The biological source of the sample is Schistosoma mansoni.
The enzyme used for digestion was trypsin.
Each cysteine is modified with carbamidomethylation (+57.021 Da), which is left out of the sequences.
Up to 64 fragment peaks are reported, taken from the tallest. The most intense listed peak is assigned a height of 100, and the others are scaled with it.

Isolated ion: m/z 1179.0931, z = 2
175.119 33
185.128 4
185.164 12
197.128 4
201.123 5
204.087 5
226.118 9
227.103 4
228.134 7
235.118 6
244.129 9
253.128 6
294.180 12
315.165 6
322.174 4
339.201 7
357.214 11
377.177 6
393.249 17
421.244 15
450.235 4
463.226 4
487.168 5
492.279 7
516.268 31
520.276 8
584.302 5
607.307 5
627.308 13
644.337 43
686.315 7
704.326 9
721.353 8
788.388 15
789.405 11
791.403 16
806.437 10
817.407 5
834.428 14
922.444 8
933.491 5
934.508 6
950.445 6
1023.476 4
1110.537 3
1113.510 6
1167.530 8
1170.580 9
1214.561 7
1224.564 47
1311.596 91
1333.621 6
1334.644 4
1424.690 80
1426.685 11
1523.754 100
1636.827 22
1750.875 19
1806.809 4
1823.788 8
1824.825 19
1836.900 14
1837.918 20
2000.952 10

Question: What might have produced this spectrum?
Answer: KDLYSNIVLSGGSTMFPGISDR, almost certain

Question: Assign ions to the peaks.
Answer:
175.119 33 y1+
185.128 4 none
185.164 12 none
197.128 4 none
201.123 5 internal LS
204.087 5 none
226.118 9 b2-H2O+
227.103 4 b2-NH3+
228.134 7 internal NI
235.118 6 none
244.129 9 b2+
253.128 6 none
294.180 12 none
315.165 6 internal SNI
322.174 4 none
339.201 7 b3-H2O+
357.214 11 b3+
377.177 6 y3+
393.249 17 none
421.244 15 none
450.235 4 none
463.226 4 none
487.168 5 none
492.279 7 a4+
516.268 31 none
520.276 8 b4+
584.302 5 none
607.307 5 b5+
627.308 13 y6-NH3+
644.337 43 y6+
686.315 7 none
704.326 9 b6-NH3+
721.353 8 b6+
788.388 15 none
789.405 11 none
791.403 16 y7+
806.437 10 a7+
817.407 5 b7-NH3+
834.428 14 b7+
922.444 8 y8+
933.491 5 b8+
934.508 6 none
950.445 6 none
1023.476 4 y9+
1110.537 3 y10+
1113.510 6 none
1167.530 8 y11+
1170.580 9 parent-NH3++
1214.561 7 none
1224.564 47 y12+
1311.596 91 y13+
1333.621 6 none
1334.644 4 none
1424.690 80 y14+
1426.685 11 none
1523.754 100 y15+
1636.827 22 y16+
1750.875 19 y17+
1806.809 4 none
1823.788 8 none
1824.825 19 none
1836.900 14 none
1837.918 20 y18+
2000.952 10 y19+

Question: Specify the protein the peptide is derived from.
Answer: Smp_202970 (A0A3Q0KUY4), residues 294 to 315 (shared; other genes: 1).